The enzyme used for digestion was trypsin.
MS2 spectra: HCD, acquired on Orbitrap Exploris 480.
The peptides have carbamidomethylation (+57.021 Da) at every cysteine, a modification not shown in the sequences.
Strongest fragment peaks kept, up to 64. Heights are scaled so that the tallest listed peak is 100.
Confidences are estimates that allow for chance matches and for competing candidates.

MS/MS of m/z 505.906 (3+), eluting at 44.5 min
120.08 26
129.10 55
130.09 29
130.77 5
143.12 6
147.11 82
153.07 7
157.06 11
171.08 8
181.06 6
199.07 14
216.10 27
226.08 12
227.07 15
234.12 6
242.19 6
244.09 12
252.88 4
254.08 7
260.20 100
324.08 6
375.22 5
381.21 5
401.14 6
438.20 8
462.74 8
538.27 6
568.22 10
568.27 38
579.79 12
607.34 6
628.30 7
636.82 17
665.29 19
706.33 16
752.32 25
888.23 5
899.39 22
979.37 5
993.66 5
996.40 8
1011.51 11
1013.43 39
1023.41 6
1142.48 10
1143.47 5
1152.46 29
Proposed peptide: NENFSYRETDIK
Confidence: 99%
Close rivals: n/a
Modifications: none; Theoretical neutral mass: 1514.7001 Da; Residues whose order the peaks leave open: N1-E2, R7-T9
Fragment annotation: 147.11 y1 +K, 260.20 y2 +I, 375.22 y3 +D, 381.21 y6(2+) +RET, 462.74 y7(2+) +Y, 1011.51 y8 +S, 579.79 y9(2+) +F, 636.82 y10(2+) +N, 244.09 b2 +NE, 129.10 y1-H2O, 130.09 y1-NH3, 242.19 y2-H2O, 628.30 y10-NH3(2+), 226.08 b2-H2O, 227.07 b2-NH3, 1023.41 b8-NH3, 216.10 a2, 120.08 imm F